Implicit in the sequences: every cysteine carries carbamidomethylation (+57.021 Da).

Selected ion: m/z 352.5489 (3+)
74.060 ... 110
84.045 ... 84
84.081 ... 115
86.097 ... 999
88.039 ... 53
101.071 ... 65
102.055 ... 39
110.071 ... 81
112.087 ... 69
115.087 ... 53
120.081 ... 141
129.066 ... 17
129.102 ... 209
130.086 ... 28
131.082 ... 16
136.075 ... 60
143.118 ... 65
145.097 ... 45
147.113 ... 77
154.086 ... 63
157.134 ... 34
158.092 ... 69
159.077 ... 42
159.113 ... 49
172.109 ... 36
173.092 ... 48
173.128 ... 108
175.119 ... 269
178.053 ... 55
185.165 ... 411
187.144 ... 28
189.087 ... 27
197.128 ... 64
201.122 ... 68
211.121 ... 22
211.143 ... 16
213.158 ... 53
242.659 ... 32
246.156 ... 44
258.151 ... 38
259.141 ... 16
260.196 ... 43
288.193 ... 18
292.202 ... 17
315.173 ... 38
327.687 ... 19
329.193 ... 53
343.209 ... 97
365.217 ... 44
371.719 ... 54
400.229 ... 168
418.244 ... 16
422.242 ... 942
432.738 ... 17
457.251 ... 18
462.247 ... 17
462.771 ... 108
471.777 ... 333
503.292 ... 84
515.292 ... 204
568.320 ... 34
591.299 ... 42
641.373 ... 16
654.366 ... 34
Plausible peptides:
#1 LVTARPAATR (confident)
Formula: C45H82N16O13
Precursor mass error: +0.1 ppm
Intensity explained: 67%
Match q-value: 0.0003
Protein match: Uncharacterized protein (RAM_06590, A0A9R0U6S1)
Position in protein: 135-144
Stretches of unproven order: A4-R5, A7-T9
Matched peaks: 74.06 immonium T | 86.10 immonium L/I | 112.09 immonium R-17 | 145.10 int TA-28 | 158.09 y1-17 | 173.09 int TA | 173.13 int VT-28 | 175.12 y1 | 185.17 a2 | 201.12 int VT | 213.16 b2 | 258.15 y5^2+ | 259.14 y2-17 | 327.69 y6-17^2+ | 329.19 y3-18 | 371.72 y7^2+ | 400.23 y4-18 | 418.24 y4 | 422.24 y8^2+ | 462.77 y9-18^2+ | 471.78 y9^2+ | 515.29 y5 | 654.37 y6-17

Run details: Organism: Amycolatopsis mediterranei S699. Proteome profiling compares wild type Amycolatopsis mediterranei S699 with the mutant DCO#34, which produces 24-desmethylrifamycin B, at 42 h and 96 h of growth to study how rifamycin and its analog are made. A strain that does not produce the analog serves as negative control. Experimental condition: material: cells. The enzyme used for digestion was trypsin. Measured on Q Exactive.